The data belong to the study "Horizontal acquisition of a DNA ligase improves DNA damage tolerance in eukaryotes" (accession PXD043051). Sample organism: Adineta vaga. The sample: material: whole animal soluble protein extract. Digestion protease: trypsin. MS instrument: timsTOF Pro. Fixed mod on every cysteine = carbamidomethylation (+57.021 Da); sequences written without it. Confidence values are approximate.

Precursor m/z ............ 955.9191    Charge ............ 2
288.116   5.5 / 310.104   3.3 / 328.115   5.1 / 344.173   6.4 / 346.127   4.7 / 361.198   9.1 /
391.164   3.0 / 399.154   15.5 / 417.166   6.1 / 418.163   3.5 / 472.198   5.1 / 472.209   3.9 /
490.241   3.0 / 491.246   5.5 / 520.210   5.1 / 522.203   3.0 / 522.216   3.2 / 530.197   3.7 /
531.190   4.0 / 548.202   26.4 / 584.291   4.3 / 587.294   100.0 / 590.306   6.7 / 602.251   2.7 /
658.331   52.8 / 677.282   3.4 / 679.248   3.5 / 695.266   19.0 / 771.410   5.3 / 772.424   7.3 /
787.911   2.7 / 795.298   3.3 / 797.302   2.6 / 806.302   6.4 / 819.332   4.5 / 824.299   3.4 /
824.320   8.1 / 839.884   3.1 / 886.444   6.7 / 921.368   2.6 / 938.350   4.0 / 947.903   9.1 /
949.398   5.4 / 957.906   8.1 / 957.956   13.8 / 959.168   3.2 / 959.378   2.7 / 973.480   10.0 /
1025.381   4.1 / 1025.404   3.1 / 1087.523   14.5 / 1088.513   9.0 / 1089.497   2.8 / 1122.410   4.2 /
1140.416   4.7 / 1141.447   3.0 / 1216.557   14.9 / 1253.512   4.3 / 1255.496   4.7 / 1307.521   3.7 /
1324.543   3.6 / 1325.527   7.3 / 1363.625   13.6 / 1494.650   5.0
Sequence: ESEAMFENSDIAPEWR (confidence 0.99)
Modified residues: none | Molecular formula: C82H119N21O30S | Theoretical neutral mass: 1909.8152 Da | Precursor mass error: +4.4 ppm | Cleavages seen: 12 of 15 | Precursor neutral mass: 1909.824 Da
Annotated peaks: b(3)-H2O 328.115, y(2)-NH3 344.173, b(3) 346.127, y(2) 361.198, int FEN 391.164, b(4)-H2O 399.154, b(4) 417.166, y(3) 490.241, a(5) 520.210, int MFEN 522.203, b(5)-H2O 530.197, b(5) 548.202, y(4) 587.294, y(5) 658.331, b(6) 695.266, y(6) 771.410, b(7)-H2O 806.302, b(7) 824.320, y(7) 886.444, b(8) 938.350, y(8) 973.480, b(9) 1025.381, y(9) 1087.523, b(10)-H2O 1122.410, b(10) 1140.416, y(10) 1216.557, b(11) 1253.512, b(12)-NH3 1307.521, b(12) 1324.543, y(11) 1363.625, y(12) 1494.650